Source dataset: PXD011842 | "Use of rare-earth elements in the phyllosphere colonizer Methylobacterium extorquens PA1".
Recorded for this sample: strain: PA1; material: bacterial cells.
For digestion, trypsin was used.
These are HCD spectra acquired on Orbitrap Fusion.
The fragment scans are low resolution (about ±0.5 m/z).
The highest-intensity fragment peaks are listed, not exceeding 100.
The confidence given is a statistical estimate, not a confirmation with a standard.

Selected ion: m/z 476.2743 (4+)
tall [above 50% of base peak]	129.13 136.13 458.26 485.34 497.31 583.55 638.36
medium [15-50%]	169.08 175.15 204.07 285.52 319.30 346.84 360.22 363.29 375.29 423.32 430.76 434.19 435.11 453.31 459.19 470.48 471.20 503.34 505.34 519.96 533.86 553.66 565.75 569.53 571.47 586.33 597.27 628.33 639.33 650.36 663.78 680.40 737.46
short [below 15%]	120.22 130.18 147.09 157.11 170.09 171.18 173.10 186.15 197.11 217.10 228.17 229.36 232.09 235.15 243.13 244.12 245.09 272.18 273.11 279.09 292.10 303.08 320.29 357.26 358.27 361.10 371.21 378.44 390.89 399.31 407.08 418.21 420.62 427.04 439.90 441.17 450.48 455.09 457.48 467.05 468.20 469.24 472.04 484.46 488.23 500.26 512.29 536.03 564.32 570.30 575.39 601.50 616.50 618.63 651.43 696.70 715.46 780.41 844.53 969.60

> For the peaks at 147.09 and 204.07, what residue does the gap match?
The gap comes to 56.98. The residue that fits is glycine (G), residue mass 57.02.

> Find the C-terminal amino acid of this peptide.
Lysine (K).

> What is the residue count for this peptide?
Its length is 19 residues.

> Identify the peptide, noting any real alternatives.
1. VKEITGGKGVPVVYDGVGK (almost certain, 99%)

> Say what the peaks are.
147.09 y1, 204.07 y2, 303.08 y3, 360.22 y4, 638.36 y6, 737.46 y7, 228.17 b2, 357.26 b3, 571.47 b5, 628.33 b6, 969.60 b10, 485.34 b10^2+, 533.86 b11^2+, 583.55 b12^2+, 129.13 y1-H2O, 458.26 y5-NH3 or y9-H2O^2+, 136.13 immonium Y, 361.10 y4 isotope, 639.33 y6 isotope

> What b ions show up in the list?
b2, b3, b5, b6, b10, b11 and b12.

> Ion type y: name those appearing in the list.
y1, y2, y3, y4, y6 and y7.

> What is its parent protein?
Quinone oxidoreductase (BK022_09555, A0A1S1P6A5), residues 199 to 217 (other genes whose proteins hold it: 1).